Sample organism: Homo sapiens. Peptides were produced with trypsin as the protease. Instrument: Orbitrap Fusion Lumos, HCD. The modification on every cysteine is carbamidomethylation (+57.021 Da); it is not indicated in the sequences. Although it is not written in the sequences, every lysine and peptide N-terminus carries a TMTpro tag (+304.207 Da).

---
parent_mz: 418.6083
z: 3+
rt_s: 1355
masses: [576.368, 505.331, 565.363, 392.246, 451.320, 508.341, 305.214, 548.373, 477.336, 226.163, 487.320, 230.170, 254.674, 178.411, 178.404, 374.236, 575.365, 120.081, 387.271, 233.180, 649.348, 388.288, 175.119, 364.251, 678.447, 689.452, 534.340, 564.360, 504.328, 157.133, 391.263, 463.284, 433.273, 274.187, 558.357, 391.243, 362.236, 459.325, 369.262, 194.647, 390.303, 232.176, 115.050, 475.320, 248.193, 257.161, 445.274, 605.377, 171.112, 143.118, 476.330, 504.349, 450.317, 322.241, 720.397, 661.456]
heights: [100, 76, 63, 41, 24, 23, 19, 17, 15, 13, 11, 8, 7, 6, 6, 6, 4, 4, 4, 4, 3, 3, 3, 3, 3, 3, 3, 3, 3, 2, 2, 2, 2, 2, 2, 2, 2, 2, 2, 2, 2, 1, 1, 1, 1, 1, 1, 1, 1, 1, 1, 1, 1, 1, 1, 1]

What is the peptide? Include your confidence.
SLALGGK
Match confidence: good

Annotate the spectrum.
115.050,internal-GG
143.118,internal-LG-CO
171.112,internal-LG
226.163,y1++
254.674,y2++
305.214,whole tag
364.251,a1+
392.246,b1+
451.320,y1+
477.336,a2+
487.320,b2-H2O+
505.331,b2+
508.341,y2+
548.373,a3+
558.357,b3-H2O+
565.363,y3+
576.368,b3+
661.456,a4+
678.447,y4+
689.452,b4+

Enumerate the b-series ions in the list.
b1, b2, b3 and b4.

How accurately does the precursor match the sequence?
Against the calculated m/z of 418.6073, the error is +2.4 ppm.

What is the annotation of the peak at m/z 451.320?
You are looking at y1+ at m/z 451.320, which corresponds to the last residue (K), charge 1+.